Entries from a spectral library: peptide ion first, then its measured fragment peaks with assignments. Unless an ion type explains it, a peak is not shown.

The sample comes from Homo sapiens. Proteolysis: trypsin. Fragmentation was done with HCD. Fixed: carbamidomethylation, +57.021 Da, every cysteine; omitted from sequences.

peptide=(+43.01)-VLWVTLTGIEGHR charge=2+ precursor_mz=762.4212
110.072; 67 "Imm-H" / 115.087; 58 "a1" / 143.081; 156 "b1"
158.092; 10 "y1-NH3" / 159.091; 757 "Imm-W" / 171.113; 13 "int GI"
175.119; 162 "y1" / 183.114; 10 "int VT-H2O" / 187.143; 15 "int TL-CO"
201.123; 21 "int VT" / 215.140; 14 "int TL" / 256.165; 393 "b2"
258.161; 117 "int WV-CO" / 272.175; 32 "int LW-CO" / 286.154; 21 "int WV"
300.170; 181 "int LW" / 369.196; 220 "y3" / 387.202; 18 "int WVT"
399.240; 30 "int LWV" / 414.249; 86 "a3" / 442.245; 353 "b3"
492.267; 63 "y9 2+" / 498.241; 80 "y4" / 500.289; 19 "int LWVT"
541.311; 65 "b4" / 611.327; 68 "y5" / 624.353; 65 "b5-H2O"
634.840; 23 "y11 2+" / 642.359; 25 "b5" / 668.346; 334 "y6"
751.376; 19 "y7-H2O" / 769.393; 461 "y7" / 882.476; 268 "y8"
983.525; 999 "y9" / 1064.580; 52 "y10-H2O" / 1082.593; 498 "y10"
1268.674; 187 "y11" / 1381.752; 24 "y12"
Confidence in the match: 0.99

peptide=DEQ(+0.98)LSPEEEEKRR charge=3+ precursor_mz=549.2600
157.108; 27 "y1-H2O" / 175.118; 272 "y1" / 199.107; 42 "int PE-CO"
201.123; 33 "int LS" / 215.138; 38 "int Q(+0.98)L-CO" / 217.081; 810 "a2"
227.066; 54 "b2-H2O" / 227.101; 55 "int PE" / 230.160; 38 "y3 2+"
241.080; 58 "int EQ(+0.98)-H2O" / 243.132; 28 "int Q(+0.98)L" / 245.076; 642 "b2"
259.091; 30 "int EQ(+0.98)" / 294.680; 37 "y4 2+" / 296.123; 26 "int SPE-H2O"
314.133; 24 "int SPE" / 356.105; 69 "b3-H2O" / 356.145; 47 "int PEE"
359.202; 60 "y5 2+" / 374.117; 215 "b3" / 414.718; 36 "y6-H2O 2+"
415.216; 37 "y6-H2O 2+ 13C" / 423.722; 180 "y6 2+" / 459.313; 101 "y3"
479.238; 26 "y7-H2O 2+" / 479.736; 27 "y7-NH3 2+" / 485.187; 40 "int PEEE"
488.246; 64 "y7 2+" / 527.763; 55 "y8-H2O 2+" / 528.257; 155 "y8-NH3 2+"
536.770; 827 "y8 2+" / 571.777; 145 "y9-NH3 2+" / 580.286; 999 "y9 2+"
588.356; 54 "y4" / 614.228; 30 "int PEEEE" / 627.821; 120 "y10-H2O 2+"
628.319; 129 "y10-NH3 2+" / 636.827; 844 "y10 2+" / 692.342; 420 "y11-H2O 2+"
700.372; 34 "y5-NH3" / 701.349; 610 "y11 2+" / 717.398; 42 "y5"
756.866; 31 "y12-H2O 2+" / 829.404; 46 "y6-NH3" / 1055.510; 15 "y8-NH3"
Confidence in the match: 0.95

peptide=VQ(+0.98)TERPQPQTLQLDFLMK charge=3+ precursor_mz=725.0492
120.081; 28 "Imm-F" / 129.102; 61 "y1-H2O" / 130.086; 73 "y1-NH3"
147.113; 144 "y1" / 187.144; 87 "int TL-CO" / 197.128; 16 "int TL-H2O"
198.124; 58 "int PQ-CO" / 201.123; 999 "a2" / 211.108; 97 "b2-H2O"
213.086; 24 "int Q(+0.98)T-H2O" / 215.140; 49 "int TL" / 226.119; 507 "int PQ"
229.118; 873 "b2" / 231.097; 17 "int Q(+0.98)T" / 242.149; 74 "int LQ"
261.159; 21 "int FL" / 278.153; 282 "y2" / 312.156; 30 "b3-H2O"
325.188; 22 "int QTL-H2O" / 327.166; 143 "y5 2+" / 330.166; 54 "b3"
343.198; 17 "int QTL" / 376.187; 68 "int LDF" / 382.220; 22 "int RPQ"
387.199; 77 "int TER" / 391.239; 131 "y3" / 441.199; 15 "b4-H2O"
451.229; 15 "int PQPQ" / 524.270; 20 "b9-H2O 2+" / 538.306; 384 "y4"
568.313; 51 "int PQTLQ" / 574.791; 92 "b10-H2O 2+" / 583.800; 20 "b10 2+"
615.311; 269 "b5" / 653.333; 297 "y5" / 667.367; 57 "y11 2+"
667.864; 76 "y11 2+ 13C" / 766.417; 487 "y6" / 812.427; 85 "a7"
822.409; 127 "b7-H2O" / 840.421; 877 "b7" / 876.472; 84 "y7-H2O"
877.448; 260 "y7-NH3" / 894.477; 686 "y7" / 964.009; 27 "y16-H2O 2+"
964.504; 64 "y16-NH3 2+" / 973.012; 309 "y16 2+" / 1007.563; 288 "y8"
1037.535; 27 "y17 2+" / 1065.534; 88 "b9" / 1108.608; 460 "y9"
1148.568; 56 "b10-H2O" / 1166.585; 57 "b10" / 1333.721; 88 "y11"
1407.718; 60 "b12"
Confidence in the match: 0.99

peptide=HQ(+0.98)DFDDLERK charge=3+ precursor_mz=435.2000
110.072; 705 "Imm-H" / 120.081; 468 "Imm-F" / 129.103; 999 "y1-H2O"
130.087; 159 "y1-NH3" / 147.113; 206 "y1" / 152.111; 49 "y2 2+"
201.124; 141 "int DL-CO" / 215.140; 109 "int LE-CO" / 225.124; 43 "int LE-H2O"
229.119; 32 "int DL" / 239.116; 105 "a2" / 243.135; 110 "int LE"
249.099; 101 "b2-H2O" / 267.109; 255 "b2" / 273.175; 398 "y4 2+"
286.151; 93 "int ER" / 303.215; 216 "y2" / 322.620; 28 "b5 2+"
330.689; 179 "y5 2+" / 364.126; 202 "b3-H2O" / 382.137; 353 "b3"
414.246; 104 "y3-H2O" / 429.201; 49 "p-H2O 3+" / 432.258; 635 "y3"
461.738; 98 "y7 2+" / 501.210; 46 "a4" / 529.207; 390 "b4"
545.343; 249 "y4" / 574.765; 45 "y9-H2O 2+" / 583.776; 35 "y9 2+"
642.362; 37 "y5-H2O" / 644.236; 343 "b5" / 660.368; 280 "y5"
741.247; 34 "b6-H2O" / 758.368; 85 "y6-NH3" / 759.260; 464 "b6"
775.397; 184 "y6"
Confidence in the match: 0.90